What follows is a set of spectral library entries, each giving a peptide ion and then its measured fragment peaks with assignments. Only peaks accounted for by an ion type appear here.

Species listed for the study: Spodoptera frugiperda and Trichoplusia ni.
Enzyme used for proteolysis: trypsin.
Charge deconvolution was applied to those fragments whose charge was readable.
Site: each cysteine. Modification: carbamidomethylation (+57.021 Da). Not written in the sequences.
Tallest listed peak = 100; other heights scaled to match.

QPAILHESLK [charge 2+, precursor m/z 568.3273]
110.072 78 H immonium
129.102 100 y1-H2O+
130.086 62 y1-NH3+
147.113 88 y1+
208.108 37 b2-H2O+
209.092 20 b2-NH3+
347.230 26 y3+
476.272 21 y4+
613.331 43 y5+
642.372 34 b6-H2O+
726.414 46 y6+
771.416 37 b7-H2O+
858.448 50 b8-H2O+
910.539 23 y8+
Confidence: secure, 99%

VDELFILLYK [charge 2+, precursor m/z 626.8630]
120.081 36 F immonium
129.102 25 y1-H2O+
130.087 18 y1-NH3+
136.076 19 Y immonium
147.113 37 y1+
187.108 54 a2+
199.181 8 internal IL-CO
215.103 100 b2+
215.139 12 internal EL-CO
227.175 25 internal IL
233.165 19 internal LF-CO
243.134 11 internal EL
245.077 34 internal DE
261.160 45 internal LF
310.176 57 y2+
340.260 15 internal ILL
344.145 41 b3+
358.161 32 internal DEL
374.244 54 internal LFI
423.261 36 y3+
487.328 18 internal LFIL
503.285 11 internal ELFI
505.228 18 internal DELF
536.345 32 y4+
649.428 23 y5+
796.497 40 y6+
909.582 13 y7+
1153.656 14 y9+
Confidence: secure, 99%